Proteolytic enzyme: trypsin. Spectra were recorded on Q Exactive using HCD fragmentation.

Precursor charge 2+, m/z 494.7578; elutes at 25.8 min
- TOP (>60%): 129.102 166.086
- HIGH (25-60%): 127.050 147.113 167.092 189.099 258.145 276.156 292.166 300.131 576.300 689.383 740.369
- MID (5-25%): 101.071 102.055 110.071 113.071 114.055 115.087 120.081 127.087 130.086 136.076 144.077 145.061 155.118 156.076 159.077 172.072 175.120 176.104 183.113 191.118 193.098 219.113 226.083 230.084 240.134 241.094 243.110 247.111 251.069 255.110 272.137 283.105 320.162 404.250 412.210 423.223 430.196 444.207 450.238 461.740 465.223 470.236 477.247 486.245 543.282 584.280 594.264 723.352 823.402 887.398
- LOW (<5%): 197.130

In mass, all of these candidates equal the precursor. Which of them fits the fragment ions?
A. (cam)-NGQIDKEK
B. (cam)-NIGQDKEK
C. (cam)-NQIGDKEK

Select C ((cam)-NQIGDKEK).

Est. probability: 0.90
Peak assignments:
y1: 147.113
y2: 276.156
y3: 404.250
y5: 576.300
y6: 689.383
b1: 172.072
b2: 300.131
b4: 470.236
y1-H2O: 129.102
y1-NH3: 130.086
y2-H2O: 258.145
b2-NH3: 283.105
a1: 144.077
a2: 272.137
precursor-NH3^2: 486.245
GDKE internal: 430.196
Imm-Q: 101.071
Imm-E: 102.055